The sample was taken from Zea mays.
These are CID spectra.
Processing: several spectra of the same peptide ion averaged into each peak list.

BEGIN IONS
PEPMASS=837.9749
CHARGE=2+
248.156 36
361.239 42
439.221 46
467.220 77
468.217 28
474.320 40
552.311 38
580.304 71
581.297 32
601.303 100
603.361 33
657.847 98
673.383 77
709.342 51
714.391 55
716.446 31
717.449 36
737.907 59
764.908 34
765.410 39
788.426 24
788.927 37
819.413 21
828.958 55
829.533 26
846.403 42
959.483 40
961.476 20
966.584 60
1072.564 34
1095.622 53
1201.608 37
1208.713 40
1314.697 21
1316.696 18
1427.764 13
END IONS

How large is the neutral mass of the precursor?
It is 1673.935 Da, since (m/z − 1.00728) × 2 gives that value.

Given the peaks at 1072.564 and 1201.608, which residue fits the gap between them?
Gap of 129.044 observed, consistent with residue mass 129.043 for glutamate (E).

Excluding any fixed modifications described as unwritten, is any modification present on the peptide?
No modifications to list.

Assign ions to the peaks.
* 248.156 = y2 +TK
* 361.239 = y3 +I
* 474.320 = y4 +L
* 603.361 = y5 +E
* 716.446 = y6 +I
* 829.533 = y7 +I
* 966.584 = y8 +H
* 1095.622 = y9 +E
* 1208.713 = y10 +I
* 673.383 = y11²⁺ +H
* 737.907 = y12²⁺ +E
* 788.426 = y13²⁺ +T
* 467.220 = b4
* 580.304 = b5 +I
* 709.342 = b6 +E
* 846.403 = b7 +H
* 959.483 = b8 +I
* 1072.564 = b9 +I
* 1201.608 = b10 +E
* 601.303 = b10²⁺
* 1314.697 = b11 +L
* 657.847 = b11²⁺
* 1427.764 = b12 +I
* 714.391 = b12²⁺
* 764.908 = b13²⁺ +T
* 439.221 = a4
* 552.311 = a5
* 828.958 = prec-H2O²⁺
* 468.217 = b4 M+1
* 581.297 = b5 M+1
* 765.410 = b13²⁺ M+1
* 788.927 = y13²⁺ M+1

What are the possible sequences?
VTEHIEHIIELITK [almost certain]

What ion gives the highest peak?
The identity of the m/z 601.303 peak is b10²⁺: the first 10 residues (VTEHIEHIIE), charge 2+.

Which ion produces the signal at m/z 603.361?
It is y5 at m/z 603.361: the last 5 residues (ELITK), charge 1+.

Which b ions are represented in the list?
b4, b5, b6, b7, b8, b9, b10, b11, b12 and b13.

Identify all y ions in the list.
y2, y3, y4, y5, y6, y7, y8, y9, y10, y11, y12 and y13.